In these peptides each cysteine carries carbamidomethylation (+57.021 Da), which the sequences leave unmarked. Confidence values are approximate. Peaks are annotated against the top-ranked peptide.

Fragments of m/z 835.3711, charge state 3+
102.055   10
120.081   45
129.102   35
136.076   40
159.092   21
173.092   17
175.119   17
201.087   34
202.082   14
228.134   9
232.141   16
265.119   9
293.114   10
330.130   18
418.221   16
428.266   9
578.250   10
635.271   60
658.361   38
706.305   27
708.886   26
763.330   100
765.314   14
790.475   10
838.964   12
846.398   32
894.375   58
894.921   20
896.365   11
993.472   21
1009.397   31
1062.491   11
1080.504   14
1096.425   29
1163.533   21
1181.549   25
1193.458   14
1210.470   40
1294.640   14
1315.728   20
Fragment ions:
175.12  y1 +R
232.14  y2 +G
418.22  y3 +W
578.25  y4 +C
635.27  y5 +G
706.31  y6 +A
763.33  y7 +G
894.38  y8 +M
1009.40  y9 +D
1096.43  y10 +S
1210.47  y11 +N
428.27  b3 +KLW
846.40  b7
993.47  b8 +F
1080.50  b9 +S
1181.55  b10 +T
1294.64  b11 +L
1193.46  y11-NH3
1062.49  b9-H2O
1163.53  b10-H2O
202.08  int NS
228.13  int LN
102.06  immonium E
120.08  immonium F
159.09  immonium W
Rank 1: KLWSSEDFSTLNSDMGAGCWGR
Estimated confidence: 99%
Lower-ranked matches: -
Modified residues: only the fixed ones
Theoretical neutral mass: 2503.0896 Da
Mass error: +0.7 ppm
Explained intensity: 68%
Organism: Homo sapiens
Measured neutral mass: 2503.091 Da
Order taken from the database: K1-W3, S4-D7

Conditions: This one is from Homo sapiens. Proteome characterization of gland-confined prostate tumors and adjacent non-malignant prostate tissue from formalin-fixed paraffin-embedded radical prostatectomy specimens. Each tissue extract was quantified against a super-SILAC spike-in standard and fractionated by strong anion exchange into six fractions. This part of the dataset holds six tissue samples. Recorded for this sample: material: FFPE prostate tissue; extract: whole cell protein extract; method: super-SILAC spike-in, SAX fractionation, Q Exactive. The proteins were cleaved with trypsin. Fragmentation mode: HCD.